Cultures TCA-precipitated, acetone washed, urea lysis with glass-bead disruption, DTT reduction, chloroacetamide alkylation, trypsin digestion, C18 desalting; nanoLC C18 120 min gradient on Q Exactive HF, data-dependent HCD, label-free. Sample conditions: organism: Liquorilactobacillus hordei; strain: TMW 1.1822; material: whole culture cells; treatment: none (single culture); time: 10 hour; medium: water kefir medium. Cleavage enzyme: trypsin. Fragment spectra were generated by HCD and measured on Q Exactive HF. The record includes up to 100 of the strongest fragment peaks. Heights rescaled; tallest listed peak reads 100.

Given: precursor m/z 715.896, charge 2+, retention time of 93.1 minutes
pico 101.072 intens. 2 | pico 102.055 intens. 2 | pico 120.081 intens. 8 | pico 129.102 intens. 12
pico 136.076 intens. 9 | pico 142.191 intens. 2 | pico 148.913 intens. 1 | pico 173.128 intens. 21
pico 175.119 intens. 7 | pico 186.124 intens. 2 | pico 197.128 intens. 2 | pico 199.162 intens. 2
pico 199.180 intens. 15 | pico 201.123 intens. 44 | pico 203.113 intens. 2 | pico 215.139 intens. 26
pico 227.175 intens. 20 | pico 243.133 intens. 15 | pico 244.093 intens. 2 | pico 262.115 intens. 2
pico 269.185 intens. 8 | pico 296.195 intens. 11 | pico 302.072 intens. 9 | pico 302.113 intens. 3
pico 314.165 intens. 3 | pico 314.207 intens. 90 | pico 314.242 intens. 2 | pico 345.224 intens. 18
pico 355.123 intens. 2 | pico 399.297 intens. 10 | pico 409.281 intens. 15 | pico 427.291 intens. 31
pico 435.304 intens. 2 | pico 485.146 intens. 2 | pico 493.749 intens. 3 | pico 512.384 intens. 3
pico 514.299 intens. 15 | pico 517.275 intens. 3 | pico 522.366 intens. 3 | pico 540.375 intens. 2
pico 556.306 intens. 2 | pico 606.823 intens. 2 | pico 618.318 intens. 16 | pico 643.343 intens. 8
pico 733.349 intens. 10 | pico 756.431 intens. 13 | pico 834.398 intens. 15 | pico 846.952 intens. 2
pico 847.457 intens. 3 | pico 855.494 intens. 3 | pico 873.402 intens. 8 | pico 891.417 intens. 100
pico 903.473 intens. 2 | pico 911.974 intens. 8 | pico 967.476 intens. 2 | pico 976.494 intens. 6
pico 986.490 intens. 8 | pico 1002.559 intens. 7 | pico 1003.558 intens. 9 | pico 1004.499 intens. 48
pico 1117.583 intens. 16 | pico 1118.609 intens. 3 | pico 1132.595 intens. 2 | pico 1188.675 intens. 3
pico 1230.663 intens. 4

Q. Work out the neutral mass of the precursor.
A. 1429.777 Da. Working: subtract the proton mass 1.00728 from the m/z, then multiply by 2.

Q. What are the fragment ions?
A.
- 173.128: a2
- 175.119: y1
- 199.180: internal-IL-CO
- 201.123: b2
- 227.175: internal-IL
- 296.195: b3-H2O
- 314.207: b3
- 345.224: y3
- 399.297: a4
- 409.281: b4-H2O
- 427.291: b4
- 493.749: y10-H2O++
- 512.384: a5
- 517.275: y5
- 522.366: b5-H2O
- 540.375: b5
- 618.318: y6
- 733.349: y7
- 834.398: y8
- 873.402: y9-H2O
- 891.417: y9
- 986.490: y10-H2O
- 1004.499: y10
- 1117.583: y11
- 1230.663: y12

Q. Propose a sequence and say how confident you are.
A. SILLLGTDTGDLGR (prob. 0.99)

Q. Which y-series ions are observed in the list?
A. y1, y3, y5, y6, y7, y8, y9, y10, y11 and y12.

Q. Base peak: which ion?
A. m/z: 891.417 | Ion: y9 | Description: the last 9 residues (GTDTGDLGR), charge 1+

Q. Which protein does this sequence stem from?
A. LytR family transcriptional regulator (BSQ49_02715, A0A3Q8CBG1, Liquorilactobacillus hordei), residues 91 to 104.

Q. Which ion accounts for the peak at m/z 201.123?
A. m/z 201.123 represents b2, namely the first 2 residues (SI), charge 1+.